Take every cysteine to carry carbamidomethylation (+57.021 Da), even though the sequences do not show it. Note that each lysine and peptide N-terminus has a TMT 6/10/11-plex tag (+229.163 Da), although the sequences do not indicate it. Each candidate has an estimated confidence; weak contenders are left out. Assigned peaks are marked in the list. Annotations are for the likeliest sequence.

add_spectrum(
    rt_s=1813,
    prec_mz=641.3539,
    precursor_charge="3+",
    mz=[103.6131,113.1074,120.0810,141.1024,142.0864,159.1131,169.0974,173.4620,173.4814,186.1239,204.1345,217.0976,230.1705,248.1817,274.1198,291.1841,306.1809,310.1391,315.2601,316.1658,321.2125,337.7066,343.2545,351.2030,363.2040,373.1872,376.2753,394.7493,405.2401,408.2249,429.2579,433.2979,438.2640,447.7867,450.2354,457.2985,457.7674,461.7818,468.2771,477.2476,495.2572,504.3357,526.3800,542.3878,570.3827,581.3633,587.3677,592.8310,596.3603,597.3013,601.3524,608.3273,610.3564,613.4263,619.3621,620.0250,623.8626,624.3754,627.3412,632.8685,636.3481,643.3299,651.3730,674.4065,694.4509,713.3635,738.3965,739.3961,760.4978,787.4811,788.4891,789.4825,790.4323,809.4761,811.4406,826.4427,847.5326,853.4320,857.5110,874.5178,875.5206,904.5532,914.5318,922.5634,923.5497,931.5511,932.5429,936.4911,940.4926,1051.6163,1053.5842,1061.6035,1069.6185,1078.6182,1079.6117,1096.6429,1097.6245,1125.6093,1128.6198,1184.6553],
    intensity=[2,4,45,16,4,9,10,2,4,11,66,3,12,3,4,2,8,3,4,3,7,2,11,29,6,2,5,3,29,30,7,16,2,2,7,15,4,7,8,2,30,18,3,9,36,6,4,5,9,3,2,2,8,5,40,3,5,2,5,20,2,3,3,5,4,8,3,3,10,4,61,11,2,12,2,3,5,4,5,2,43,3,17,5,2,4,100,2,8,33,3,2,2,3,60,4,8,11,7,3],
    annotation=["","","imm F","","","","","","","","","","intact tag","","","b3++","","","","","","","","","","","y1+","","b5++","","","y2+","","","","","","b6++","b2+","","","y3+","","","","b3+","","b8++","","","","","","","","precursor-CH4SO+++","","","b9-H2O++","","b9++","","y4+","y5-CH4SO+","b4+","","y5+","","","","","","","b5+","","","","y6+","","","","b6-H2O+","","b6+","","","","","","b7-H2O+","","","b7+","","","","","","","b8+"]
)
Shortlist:
* THLLDLFDSM(+15.99)AGK (0.99)
Chemical formula: C80[13C]8H142N18[15N]2O25S
Calculated mass: 1921.0385 Da
Bonds covered: 11 of 12
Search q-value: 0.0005
Stretches of unproven order: T1-H2

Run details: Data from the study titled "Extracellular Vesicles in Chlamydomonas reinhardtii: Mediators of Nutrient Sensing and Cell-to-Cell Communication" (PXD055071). Sample from Chlamydomonas reinhardtii. Conditions of this sample: material: extracellular vesicles from culture medium. Digestion enzyme: trypsin. These are HCD spectra acquired on Orbitrap Fusion.